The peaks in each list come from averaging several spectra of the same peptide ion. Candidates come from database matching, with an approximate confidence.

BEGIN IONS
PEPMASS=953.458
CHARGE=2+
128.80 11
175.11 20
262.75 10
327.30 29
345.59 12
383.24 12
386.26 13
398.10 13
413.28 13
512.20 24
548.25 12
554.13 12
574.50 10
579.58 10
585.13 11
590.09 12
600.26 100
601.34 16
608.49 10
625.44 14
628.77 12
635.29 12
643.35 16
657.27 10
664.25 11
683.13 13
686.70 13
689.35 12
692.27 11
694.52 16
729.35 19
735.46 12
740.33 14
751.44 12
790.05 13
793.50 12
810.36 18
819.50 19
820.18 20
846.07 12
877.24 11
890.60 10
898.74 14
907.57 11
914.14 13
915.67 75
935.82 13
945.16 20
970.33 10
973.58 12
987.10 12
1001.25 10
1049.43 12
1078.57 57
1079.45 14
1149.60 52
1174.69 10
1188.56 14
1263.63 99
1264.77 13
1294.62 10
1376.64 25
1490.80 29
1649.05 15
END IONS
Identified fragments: y1 +R at 175.11, y5 at 600.26, y7 +WE at 915.67, y8 +Y at 1078.57, y9 +A at 1149.60, y10 +N at 1263.63, y11 +I at 1376.64, y12 +N at 1490.80, b6 at 643.35, b4-H2O at 398.10, b5-H2O at 512.20, b7-NH3 at 740.33, b8-H2O at 810.36, y6 or a7 at 729.35, y5 13C at 601.34, y8 13C at 1079.45, y10 13C at 1264.77
Rank 1: EQSANINAYWEPNTLR (0.99)
Chemical formula: C83H124N24O28
Monoisotopic mass: 1904.9017 Da
Bond coverage: 8 of 15
Taxon: Escherichia coli

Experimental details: This one is from Escherichia coli. Fragmentation technique: HCD. Fragment m/z values are accurate only to about 0.5.